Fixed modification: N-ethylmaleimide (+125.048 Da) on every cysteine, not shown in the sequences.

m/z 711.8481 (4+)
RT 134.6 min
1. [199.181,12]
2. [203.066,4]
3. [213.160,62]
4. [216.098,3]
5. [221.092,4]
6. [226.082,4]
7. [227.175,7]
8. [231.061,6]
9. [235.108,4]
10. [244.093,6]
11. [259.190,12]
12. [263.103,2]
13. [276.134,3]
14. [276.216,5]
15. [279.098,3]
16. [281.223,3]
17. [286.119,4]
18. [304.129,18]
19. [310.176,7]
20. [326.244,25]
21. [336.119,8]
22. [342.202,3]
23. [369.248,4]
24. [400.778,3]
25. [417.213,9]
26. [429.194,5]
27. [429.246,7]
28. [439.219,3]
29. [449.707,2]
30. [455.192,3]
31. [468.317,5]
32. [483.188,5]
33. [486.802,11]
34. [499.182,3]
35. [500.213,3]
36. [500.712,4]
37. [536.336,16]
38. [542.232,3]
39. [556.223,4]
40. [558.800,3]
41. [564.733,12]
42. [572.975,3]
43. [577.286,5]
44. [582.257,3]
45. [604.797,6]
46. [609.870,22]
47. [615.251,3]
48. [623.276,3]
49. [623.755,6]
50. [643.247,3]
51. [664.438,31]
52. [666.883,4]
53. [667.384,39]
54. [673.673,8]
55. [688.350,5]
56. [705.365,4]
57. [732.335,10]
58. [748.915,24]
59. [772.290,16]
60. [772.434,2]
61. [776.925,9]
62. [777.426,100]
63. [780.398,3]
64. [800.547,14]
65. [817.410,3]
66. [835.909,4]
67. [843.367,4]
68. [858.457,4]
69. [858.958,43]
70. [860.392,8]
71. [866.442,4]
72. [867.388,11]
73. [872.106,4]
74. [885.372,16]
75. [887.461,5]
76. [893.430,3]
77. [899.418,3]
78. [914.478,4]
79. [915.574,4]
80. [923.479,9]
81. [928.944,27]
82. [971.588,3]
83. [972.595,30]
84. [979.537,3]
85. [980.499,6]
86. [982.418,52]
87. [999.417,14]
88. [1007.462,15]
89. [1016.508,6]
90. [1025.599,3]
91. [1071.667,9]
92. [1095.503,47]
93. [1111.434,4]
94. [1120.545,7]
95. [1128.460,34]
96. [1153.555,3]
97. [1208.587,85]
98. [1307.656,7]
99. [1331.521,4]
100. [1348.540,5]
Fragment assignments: [(369.248, "y3 +LAR(+10)"), (468.317, "y4 +V"), (664.438, "y6 +PV"), (800.547, "y7 +K(+8)"), (400.778, "y7²⁺"), (915.574, "y8 +D"), (972.595, "y9 +G"), (486.802, "y9²⁺"), (1071.667, "y10 +V"), (536.336, "y10²⁺"), (609.870, "y11²⁺ +F"), (667.384, "y12²⁺ +D"), (748.915, "y13²⁺ +Y"), (777.426, "y14²⁺ +G"), (858.958, "y15²⁺ +Y"), (572.975, "y15³⁺"), (923.479, "y16²⁺ +E"), (980.499, "y17²⁺ +N"), (780.398, "y20³⁺ +HEL"), (1307.656, "y22²⁺ +FQ"), (872.106, "y22³⁺"), (231.061, "b2 +DD"), (643.247, "b5 +FQH"), (772.290, "b6 +E"), (885.372, "b7 +L"), (999.417, "b8 +N"), (500.213, "b8²⁺"), (1128.460, "b9 +E"), (564.733, "b9²⁺"), (1348.540, "b11 +YG"), (914.478, "y16-H2O²⁺"), (1111.434, "b9-NH3"), (556.223, "b9-NH3²⁺"), (1331.521, "b11-NH3"), (203.066, "a2"), (615.251, "a5"), (213.160, "int. VL"), (216.098, "int. NE-CO"), (221.092, "int. YG"), (226.082, "int. NE-H2O"), (235.108, "int. DF-CO"), (244.093, "int. NE"), (263.103, "int. DF"), (276.134, "int. FQ"), (279.098, "int. YD"), (336.119, "int. GYD"), (483.188, "int. GYDF"), (499.182, "int. YGYD"), (542.232, "int. FQHE"), (500.712, "b8²⁺ isotope")]
Interpretation: DDFQHELNEYGYDFVGDK(+8)PVVLAR(+10), probability 0.99
Modifications: a heavy SILAC label on K18 and a heavy SILAC label on R24; Elemental formula: C116[13C]12H184N26[15N]6O41; Monoisotopic mass: 2843.3521 Da; Precursor error: +3.9 ppm; Cleavages seen: 18 of 23

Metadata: The sample was sourced from Drosophila melanogaster. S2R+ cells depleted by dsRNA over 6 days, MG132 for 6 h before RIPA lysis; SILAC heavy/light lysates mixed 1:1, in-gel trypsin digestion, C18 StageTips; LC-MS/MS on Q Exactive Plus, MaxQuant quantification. Sample conditions: strain: S2R+; material: cells; silac mix: Hakai knockdown (heavy) vs lacZ control knockdown (light), forward. Cleaved with trypsin. Run on Q Exactive Plus, fragmented with HCD.